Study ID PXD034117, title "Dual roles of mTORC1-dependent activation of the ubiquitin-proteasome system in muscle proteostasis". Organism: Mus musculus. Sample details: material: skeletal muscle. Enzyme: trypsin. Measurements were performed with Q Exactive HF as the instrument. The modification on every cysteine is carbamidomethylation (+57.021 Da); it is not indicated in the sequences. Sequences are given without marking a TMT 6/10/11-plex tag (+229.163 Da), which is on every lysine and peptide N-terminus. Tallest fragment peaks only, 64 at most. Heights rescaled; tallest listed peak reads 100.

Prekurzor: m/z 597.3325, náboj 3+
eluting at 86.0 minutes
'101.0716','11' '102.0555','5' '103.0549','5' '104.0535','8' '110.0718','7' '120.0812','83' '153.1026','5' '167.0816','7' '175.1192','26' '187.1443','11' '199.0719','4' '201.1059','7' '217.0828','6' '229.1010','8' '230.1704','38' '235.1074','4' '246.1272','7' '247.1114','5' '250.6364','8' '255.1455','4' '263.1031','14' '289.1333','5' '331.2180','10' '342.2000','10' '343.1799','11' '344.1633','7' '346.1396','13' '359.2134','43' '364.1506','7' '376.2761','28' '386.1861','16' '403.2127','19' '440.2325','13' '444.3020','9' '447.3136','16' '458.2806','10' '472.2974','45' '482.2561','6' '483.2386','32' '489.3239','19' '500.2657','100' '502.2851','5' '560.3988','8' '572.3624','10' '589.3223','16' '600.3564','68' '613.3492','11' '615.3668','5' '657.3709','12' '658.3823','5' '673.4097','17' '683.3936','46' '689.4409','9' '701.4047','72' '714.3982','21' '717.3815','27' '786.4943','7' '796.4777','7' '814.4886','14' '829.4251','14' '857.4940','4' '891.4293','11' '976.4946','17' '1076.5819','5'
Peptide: ELQTIFDTLPPMR [99%]
PTMs: only the fixed ones | Elemental formula: C78[13C]4H133N18[15N]O23S | Precursor mass error: +6.1 ppm | Intensity explained: 77% | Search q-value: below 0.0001 | Source protein: Dystrophin (Dmd, P11531) | Residues: 933-945 | Taxon: Mus musculus | Order taken from the database: P11-M12
Fragment ions:
'101.0716','11'(immonium Q) '102.0555','5'(immonium E) '103.0549','5'(unassigned) '104.0535','8'(immonium M) '110.0718','7'(unassigned) '120.0812','83'(immonium F) '153.1026','5'(unassigned) '167.0816','7'(unassigned) '175.1192','26'(y1) '187.1443','11'(unassigned) '199.0719','4'(internal-DT-H2O) '201.1059','7'(internal-PM-CO) '217.0828','6'(internal-DT) '229.1010','8'(internal-PM) '230.1704','38'(cleaved tag) '235.1074','4'(internal-FD-CO) '246.1272','7'(unassigned) '247.1114','5'(unassigned) '250.6364','8'(y4++) '255.1455','4'(unassigned) '263.1031','14'(internal-FD) '289.1333','5'(y2-NH3) '331.2180','10'(a1) '342.2000','10'(unassigned) '343.1799','11'(unassigned) '344.1633','7'(unassigned) '346.1396','13'(internal-FDT-H2O) '359.2134','43'(b1) '364.1506','7'(internal-FDT) '376.2761','28'(unassigned) '386.1861','16'(y3-NH3) '403.2127','19'(y3) '440.2325','13'(y11+++) '444.3020','9'(a2) '447.3136','16'(unassigned) '458.2806','10'(unassigned) '472.2974','45'(b2) '482.2561','6'(y4-H2O) '483.2386','32'(y4-NH3) '489.3239','19'(unassigned) '500.2657','100'(y4) '502.2851','5'(unassigned) '560.3988','8'(unassigned) '572.3624','10'(a3) '589.3223','16'(unassigned) '600.3564','68'(b3) '613.3492','11'(y5) '615.3668','5'(unassigned) '657.3709','12'(unassigned) '658.3823','5'(unassigned) '673.4097','17'(a4) '683.3936','46'(b4-H2O) '689.4409','9'(unassigned) '701.4047','72'(b4) '714.3982','21'(y6) '717.3815','27'(unassigned) '786.4943','7'(a5) '796.4777','7'(b5-H2O) '814.4886','14'(b5) '829.4251','14'(y7) '857.4940','4'(unassigned) '891.4293','11'(unassigned) '976.4946','17'(y8) '1076.5819','5'(b7)